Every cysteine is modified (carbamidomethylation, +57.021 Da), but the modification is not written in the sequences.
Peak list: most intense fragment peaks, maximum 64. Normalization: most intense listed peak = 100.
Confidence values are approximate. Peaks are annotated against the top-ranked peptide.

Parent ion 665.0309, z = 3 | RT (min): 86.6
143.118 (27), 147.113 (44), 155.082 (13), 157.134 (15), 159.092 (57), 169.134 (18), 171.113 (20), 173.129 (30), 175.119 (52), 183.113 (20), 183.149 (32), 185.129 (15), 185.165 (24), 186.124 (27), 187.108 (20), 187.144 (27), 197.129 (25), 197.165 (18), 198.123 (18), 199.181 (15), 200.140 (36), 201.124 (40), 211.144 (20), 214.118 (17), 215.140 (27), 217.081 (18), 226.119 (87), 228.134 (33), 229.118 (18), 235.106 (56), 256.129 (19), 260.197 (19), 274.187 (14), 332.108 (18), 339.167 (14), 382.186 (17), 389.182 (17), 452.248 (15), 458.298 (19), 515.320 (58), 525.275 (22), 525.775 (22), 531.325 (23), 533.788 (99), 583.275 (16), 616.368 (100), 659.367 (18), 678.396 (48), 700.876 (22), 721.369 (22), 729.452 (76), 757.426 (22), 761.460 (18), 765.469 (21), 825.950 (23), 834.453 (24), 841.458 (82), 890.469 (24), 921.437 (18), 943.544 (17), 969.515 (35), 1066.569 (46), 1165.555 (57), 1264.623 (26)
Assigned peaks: y1 +K at 147.113, y2 +I at 260.197, y4 +PT at 458.298, y5 +G at 515.320, y6 +T at 616.368, y7 +I at 729.452, y9 +DV at 943.544, b3 +FPH at 382.186, b6 +PIE at 721.369, b7 +I at 834.453, b10 +SED at 1165.555, b10++ at 583.275, b11 +V at 1264.623, internal TGP at 256.129, internal SED at 332.108
Sequence: FPHPIEISEDVITGPTIK
Match confidence: very strong, 99%
Other candidates: none close
Chemical formula: C92H145N21O28
Monoisotopic mass: 1992.0568 Da
Mass error: +7.1 ppm
Intensity explained: 27%
Source protein: Natural cytotoxicity triggering receptor 3 ligand 1 (NCR3LG1, Q68D85)
Taxon: Homo sapiens
Precursor neutral mass: 1992.071 Da
Order not fixed by the main ion series: F1-H3, P4-E6, S8-E9, P15-T16

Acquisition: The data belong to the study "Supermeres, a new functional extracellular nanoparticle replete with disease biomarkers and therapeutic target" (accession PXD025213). The sample was sourced from Homo sapiens. Proteolysis: trypsin. MS instrument: Q Exactive Plus | fragmentation: HCD.